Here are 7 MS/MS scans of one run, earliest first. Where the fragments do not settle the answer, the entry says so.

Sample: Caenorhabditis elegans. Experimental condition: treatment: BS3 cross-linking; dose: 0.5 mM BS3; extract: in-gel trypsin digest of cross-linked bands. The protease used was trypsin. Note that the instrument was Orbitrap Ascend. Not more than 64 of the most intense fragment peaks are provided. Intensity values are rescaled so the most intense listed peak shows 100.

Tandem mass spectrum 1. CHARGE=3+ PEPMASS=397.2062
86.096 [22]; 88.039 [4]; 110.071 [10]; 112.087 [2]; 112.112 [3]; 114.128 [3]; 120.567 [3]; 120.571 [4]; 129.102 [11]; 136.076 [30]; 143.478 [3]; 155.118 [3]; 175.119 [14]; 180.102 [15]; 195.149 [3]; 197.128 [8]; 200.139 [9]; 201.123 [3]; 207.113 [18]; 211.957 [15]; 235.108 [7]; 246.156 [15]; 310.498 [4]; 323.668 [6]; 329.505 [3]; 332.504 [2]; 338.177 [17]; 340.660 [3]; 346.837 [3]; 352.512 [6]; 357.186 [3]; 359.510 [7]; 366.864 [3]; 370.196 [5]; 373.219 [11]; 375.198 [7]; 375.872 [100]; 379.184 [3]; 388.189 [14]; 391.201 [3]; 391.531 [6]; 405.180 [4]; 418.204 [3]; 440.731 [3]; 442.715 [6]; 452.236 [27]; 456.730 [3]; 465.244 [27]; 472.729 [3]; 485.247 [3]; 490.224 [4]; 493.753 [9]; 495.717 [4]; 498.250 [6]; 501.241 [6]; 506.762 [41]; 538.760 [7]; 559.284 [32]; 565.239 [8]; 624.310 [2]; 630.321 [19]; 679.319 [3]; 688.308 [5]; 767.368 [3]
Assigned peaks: 175.119 y(1) | 246.156 y(2) | 375.198 y(3) | 490.224 y(4) | 323.668 y(5)^2+ | 388.189 y(6)^2+ | 452.236 y(7)^2+ | 472.729 b(7)^2+ | 357.186 y(3)-H2O | 379.184 y(6)-H2O^2+ | 112.112 a(1) | 375.872 precursor-CH4SO^3+ | 391.201 precursor-H2O^3+ | 391.531 precursor-NH3^3+ | 405.180 internal-M[Oxidation]KE | 86.096 imm L/I | 88.039 imm D | 112.087 imm R-NH3
Suggested sequence: [Delta:H(2)C(2)]-LM[Oxidation]KERDEAR
Reliability: leaning

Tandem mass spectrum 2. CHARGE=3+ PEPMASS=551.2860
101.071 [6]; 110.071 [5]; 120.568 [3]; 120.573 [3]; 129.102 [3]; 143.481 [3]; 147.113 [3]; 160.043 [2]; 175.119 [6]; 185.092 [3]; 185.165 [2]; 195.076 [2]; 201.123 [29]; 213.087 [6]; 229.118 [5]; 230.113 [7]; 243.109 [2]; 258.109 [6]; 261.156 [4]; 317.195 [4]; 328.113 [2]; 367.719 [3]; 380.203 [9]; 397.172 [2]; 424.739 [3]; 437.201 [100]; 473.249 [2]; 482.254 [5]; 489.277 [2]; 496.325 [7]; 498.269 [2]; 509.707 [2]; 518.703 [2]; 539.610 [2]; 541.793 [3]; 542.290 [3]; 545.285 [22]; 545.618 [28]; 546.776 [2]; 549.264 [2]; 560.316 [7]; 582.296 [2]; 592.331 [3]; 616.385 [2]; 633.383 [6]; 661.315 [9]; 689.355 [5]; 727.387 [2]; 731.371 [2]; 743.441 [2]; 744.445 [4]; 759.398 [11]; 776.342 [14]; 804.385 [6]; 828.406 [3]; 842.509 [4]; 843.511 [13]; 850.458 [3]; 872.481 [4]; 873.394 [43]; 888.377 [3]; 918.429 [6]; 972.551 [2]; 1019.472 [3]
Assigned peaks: 175.119 y(1) | 489.277 y(4) | 560.316 y(5) | 689.355 y(6) | 804.385 y(7) | 918.429 y(8) | 1019.472 y(9) | 496.325 b(4) | 633.383 b(5) | 317.195 b(5)^2+ | 367.719 b(6)^2+ | 424.739 b(7)^2+ | 482.254 b(8)^2+ | 546.776 b(9)^2+ | 582.296 b(10)^2+ | 473.249 b(8)-H2O^2+ | 545.285 precursor-H2O^3+ | 545.618 precursor-NH3^3+ | 110.071 imm H
Suggested sequence: [Acetyl]-RLLAHTNDEATNVR
Reliability: leaning

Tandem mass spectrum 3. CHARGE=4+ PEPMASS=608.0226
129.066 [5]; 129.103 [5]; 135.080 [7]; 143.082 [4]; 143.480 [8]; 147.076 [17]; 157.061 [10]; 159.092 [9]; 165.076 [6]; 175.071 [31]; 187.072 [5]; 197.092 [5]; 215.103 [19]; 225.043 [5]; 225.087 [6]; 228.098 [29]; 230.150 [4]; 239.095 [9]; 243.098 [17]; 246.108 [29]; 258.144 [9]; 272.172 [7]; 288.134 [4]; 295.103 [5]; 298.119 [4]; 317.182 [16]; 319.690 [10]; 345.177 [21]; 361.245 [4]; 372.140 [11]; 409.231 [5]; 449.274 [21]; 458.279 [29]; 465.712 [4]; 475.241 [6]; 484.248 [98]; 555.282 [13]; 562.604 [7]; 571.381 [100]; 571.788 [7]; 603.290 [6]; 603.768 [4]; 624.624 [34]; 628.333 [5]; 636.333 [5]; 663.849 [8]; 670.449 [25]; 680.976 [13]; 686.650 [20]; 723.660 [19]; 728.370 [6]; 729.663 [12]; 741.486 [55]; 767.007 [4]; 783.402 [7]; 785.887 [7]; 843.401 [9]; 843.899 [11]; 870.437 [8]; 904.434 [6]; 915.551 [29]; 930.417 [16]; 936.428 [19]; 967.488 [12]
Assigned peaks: 272.172 y(2) | 409.231 y(3) | 319.690 y(5)^2+ | 571.788 y(9)^2+ | 628.333 y(10)^2+ | 663.849 y(11)^2+ | 728.370 y(12)^2+ | 785.887 y(13)^2+ | 843.401 y(14)^2+ | 562.604 y(14)^3+ | 936.428 y(16)^2+ | 624.624 y(16)^3+ | 686.650 y(17)^3+ | 729.663 y(18)^3+ | 243.098 b(2) | 372.140 b(3) | 904.434 y(16)-CH4SO^2+ | 225.087 b(2)-H2O | 215.103 a(2) | 603.768 precursor-NH3^4+ | 345.177 internal-DTK | 159.092 imm W | 843.899 y(14)^2+ M+1
Suggested sequence: [Acetyl]-AEEWGEDDEAIM[Oxidation]KNDTKHPR
Reliability: leaning

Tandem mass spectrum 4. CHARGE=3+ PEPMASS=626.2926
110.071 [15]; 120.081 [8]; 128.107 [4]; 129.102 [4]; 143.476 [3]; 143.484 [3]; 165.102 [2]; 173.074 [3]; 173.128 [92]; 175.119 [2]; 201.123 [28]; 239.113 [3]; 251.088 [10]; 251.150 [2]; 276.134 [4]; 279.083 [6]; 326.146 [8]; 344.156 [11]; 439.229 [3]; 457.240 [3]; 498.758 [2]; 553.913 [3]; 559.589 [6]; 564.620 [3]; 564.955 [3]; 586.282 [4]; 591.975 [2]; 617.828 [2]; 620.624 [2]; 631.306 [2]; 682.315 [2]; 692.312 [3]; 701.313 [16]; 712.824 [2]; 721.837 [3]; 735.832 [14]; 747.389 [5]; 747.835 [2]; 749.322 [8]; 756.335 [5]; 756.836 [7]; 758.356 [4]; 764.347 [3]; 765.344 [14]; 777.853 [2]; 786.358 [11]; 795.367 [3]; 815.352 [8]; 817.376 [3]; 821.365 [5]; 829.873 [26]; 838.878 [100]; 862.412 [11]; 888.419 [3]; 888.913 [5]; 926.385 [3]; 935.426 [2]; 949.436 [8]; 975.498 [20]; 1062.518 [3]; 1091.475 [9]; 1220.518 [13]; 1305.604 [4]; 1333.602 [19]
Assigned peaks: 344.156 y(3) | 457.240 y(4) | 586.282 y(5) | 701.313 y(6) | 815.352 y(7) | 765.344 y(13)^2+ | 838.878 y(14)^2+ | 559.589 y(14)^3+ | 888.419 y(15)^2+ | 201.123 b(2) | 949.436 b(8) | 1062.518 b(9) | 326.146 y(3)-H2O | 439.229 y(4)-H2O | 692.312 y(12)-H2O^2+ | 756.335 y(13)-H2O^2+ | 756.836 y(13)-NH3^2+ | 829.873 y(14)-H2O^2+ | 817.376 b(7)-NH3 | 758.356 b(13)-H2O^2+ | 173.128 a(2) | 620.624 precursor-NH3^3+ | 239.113 internal-HT | 251.150 internal-IH | 276.134 internal-FQ | 110.071 imm H | 120.081 imm F | 888.913 y(15)^2+ M+1
Suggested sequence: TVFQSRDDINDEIHTS
Reliability: confident
Calculated monoisotopic mass: 1875.8599 Da
Mass error: -2.1 ppm
Source protein: Condensin complex subunit capg-1 (capg-1, G5EFJ4)
Position in protein: 92-107
Residues whose order the peaks leave open: Q4-D8, H14-S16

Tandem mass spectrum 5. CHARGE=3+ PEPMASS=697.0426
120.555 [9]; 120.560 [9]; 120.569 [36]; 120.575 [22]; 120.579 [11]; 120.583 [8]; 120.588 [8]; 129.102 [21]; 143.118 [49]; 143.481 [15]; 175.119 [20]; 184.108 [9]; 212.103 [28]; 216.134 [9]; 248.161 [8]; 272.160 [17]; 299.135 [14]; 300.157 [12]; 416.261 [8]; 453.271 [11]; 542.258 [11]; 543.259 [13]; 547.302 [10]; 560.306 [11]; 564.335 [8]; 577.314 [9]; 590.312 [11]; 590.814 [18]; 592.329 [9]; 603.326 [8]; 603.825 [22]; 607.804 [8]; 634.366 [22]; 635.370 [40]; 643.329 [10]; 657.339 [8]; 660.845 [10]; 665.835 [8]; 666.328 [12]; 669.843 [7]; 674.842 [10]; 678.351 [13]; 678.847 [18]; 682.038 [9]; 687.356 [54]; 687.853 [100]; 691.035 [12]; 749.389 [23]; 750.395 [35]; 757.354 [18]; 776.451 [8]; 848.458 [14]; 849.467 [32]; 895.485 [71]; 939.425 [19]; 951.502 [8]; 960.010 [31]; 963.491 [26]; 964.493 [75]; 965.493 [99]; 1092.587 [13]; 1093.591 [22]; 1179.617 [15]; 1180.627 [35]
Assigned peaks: 248.161 y(2) | 592.329 y(6) | 776.451 y(8) | 560.306 y(11)^2+ | 895.485 y(17)^2+ | 960.010 y(18)^2+ | 300.157 b(2) | 607.804 b(10)^2+ | 657.339 b(11)^2+ | 749.389 b(13)^2+ | 129.102 y(1)-H2O | 951.502 y(18)-NH3^2+ | 963.491 b(18)-NH3^2+ | 143.118 a(1) | 272.160 a(2) | 691.035 precursor-H2O^3+
Suggested sequence: [Carbamidomethyl]-IESEGLRKEDVAIGSSITK
Reliability: doubtful
Other contenders: IE[Carbamidomethyl]SEGLRKEDVAIGSSITK [doubtful]

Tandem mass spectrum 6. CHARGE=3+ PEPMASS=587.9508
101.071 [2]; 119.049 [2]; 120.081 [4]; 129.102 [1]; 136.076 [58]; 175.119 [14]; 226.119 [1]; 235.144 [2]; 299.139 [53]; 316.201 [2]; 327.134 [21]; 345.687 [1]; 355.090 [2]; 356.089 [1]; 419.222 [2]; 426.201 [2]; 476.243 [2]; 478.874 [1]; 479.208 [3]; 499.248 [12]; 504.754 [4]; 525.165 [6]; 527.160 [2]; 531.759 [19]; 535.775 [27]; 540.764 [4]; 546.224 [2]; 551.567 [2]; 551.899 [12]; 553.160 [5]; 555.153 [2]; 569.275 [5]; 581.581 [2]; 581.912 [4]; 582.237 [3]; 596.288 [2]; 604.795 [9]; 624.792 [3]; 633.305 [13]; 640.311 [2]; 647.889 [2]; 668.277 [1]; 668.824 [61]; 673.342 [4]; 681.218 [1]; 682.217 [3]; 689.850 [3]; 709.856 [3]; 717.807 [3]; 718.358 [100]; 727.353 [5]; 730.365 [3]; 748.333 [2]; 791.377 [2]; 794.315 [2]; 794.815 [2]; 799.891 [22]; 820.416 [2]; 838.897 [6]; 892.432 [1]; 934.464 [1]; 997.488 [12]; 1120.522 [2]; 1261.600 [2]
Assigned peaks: 175.119 y(1) | 345.687 y(5)^2+ | 419.222 y(6)^2+ | 476.243 y(7)^2+ | 569.275 y(8)^2+ | 633.305 y(9)^2+ | 668.824 y(10)^2+ | 718.358 y(11)^2+ | 799.891 y(12)^2+ | 327.134 b(2) | 426.201 b(3) | 673.342 y(5)-NH3 | 820.416 y(6)-NH3 | 1120.522 y(8)-NH3 | 624.792 y(9)-NH3^2+ | 791.377 y(12)-NH3^2+ | 299.139 a(2) | 101.071 imm Q | 120.081 imm F | 136.076 imm Y
Suggested sequence: YYVAQE[Carbamidomethyl]NFPFRDR
Reliability: leaning

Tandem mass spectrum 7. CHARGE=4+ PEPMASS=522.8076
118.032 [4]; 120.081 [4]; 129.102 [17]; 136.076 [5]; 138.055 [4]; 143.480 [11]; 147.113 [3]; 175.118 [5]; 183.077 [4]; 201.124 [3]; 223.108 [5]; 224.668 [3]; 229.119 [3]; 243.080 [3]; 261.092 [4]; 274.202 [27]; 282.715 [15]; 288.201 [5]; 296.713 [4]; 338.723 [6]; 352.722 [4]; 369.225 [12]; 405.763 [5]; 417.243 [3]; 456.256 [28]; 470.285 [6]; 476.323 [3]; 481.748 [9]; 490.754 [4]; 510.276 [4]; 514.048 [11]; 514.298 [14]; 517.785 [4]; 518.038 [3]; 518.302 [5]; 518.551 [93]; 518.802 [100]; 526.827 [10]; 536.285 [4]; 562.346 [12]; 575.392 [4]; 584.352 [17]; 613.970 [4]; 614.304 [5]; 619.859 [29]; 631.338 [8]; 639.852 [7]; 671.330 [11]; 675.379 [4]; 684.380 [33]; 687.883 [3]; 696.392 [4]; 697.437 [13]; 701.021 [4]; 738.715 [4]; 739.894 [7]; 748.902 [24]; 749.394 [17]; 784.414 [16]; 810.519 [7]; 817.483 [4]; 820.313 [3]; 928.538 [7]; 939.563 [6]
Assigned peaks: 175.118 y(1) | 369.225 y(3) | 456.256 y(4) | 584.352 y(5) | 697.437 y(6) | 810.519 y(7) | 405.763 y(7)^2+ | 939.563 y(8) | 470.285 y(8)^2+ | 526.827 y(9)^2+ | 562.346 y(10)^2+ | 619.859 y(11)^2+ | 684.380 y(12)^2+ | 748.902 y(13)^2+ | 296.713 b(5)^2+ | 639.852 b(11)^2+ | 696.392 b(12)^2+ | 675.379 y(12)-H2O^2+ | 739.894 y(13)-H2O^2+ | 476.323 b(4)-NH3 | 575.392 b(5)-NH3 | 288.201 b(5)-NH3^2+ | 352.722 b(6)-NH3^2+ | 417.243 b(7)-NH3^2+ | 510.276 b(9)-NH3^2+ | 631.338 b(11)-NH3^2+ | 687.883 b(12)-NH3^2+ | 518.302 precursor-H2O^4+ | 518.551 precursor-NH3^4+ | 201.124 internal-VE-CO | 229.119 internal-VE | 518.802 precursor-NH3^4+ M+1
Suggested sequence: [Delta:H(2)C(2)]-KKPLVEEDALEILKSPPR
Reliability: doubtful